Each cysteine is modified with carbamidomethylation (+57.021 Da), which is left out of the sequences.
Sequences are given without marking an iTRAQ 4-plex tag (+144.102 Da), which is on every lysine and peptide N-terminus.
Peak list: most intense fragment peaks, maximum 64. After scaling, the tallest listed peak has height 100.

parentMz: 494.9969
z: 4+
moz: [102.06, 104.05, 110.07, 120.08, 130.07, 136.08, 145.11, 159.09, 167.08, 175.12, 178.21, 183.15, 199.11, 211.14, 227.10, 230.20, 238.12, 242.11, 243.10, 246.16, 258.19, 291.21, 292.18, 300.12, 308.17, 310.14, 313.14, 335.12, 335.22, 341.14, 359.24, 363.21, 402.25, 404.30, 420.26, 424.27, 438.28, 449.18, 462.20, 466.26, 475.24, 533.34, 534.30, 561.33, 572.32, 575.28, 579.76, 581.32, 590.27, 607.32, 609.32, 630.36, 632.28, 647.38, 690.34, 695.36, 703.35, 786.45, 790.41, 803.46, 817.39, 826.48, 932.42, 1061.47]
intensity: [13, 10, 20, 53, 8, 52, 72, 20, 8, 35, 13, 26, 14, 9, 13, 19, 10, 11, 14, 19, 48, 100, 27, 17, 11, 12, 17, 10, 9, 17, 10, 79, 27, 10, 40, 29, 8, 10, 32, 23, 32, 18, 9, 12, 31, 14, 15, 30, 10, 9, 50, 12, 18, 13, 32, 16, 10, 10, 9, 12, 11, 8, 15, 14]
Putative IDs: {"YMGLPIPEDNLDHYR": "very strong, 99%"}
PTMs: only the fixed ones
Precursor error: +0.1 ppm
Intensity explained: 29%
Cleavages seen: 10 of 14
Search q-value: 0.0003
From protein: Dipeptidyl peptidase 4 (Dpp4, P28843)
Position in protein: 664-678
Organism: Mus musculus
Stretches of unproven order: M2-L4, P5-I6, H13-Y14
Fragment matches:
immonium E 102.06
immonium M 104.05
immonium H 110.07
immonium Y 136.08
cleaved tag 145.11
y1+ 175.12
b1+ 308.17
y3+ 475.24
y9++ 579.76
a4+ 581.32
y4+ 590.27
b4+ 609.32
y5+ 703.35
y6+ 817.39
y7+ 932.42
y8+ 1061.47

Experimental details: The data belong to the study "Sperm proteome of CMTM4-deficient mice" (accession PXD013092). The analysed material came from Mus musculus. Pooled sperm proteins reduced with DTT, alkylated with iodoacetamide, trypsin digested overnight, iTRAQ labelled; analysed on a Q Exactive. enzyme=trypsin. Recorded on Q Exactive.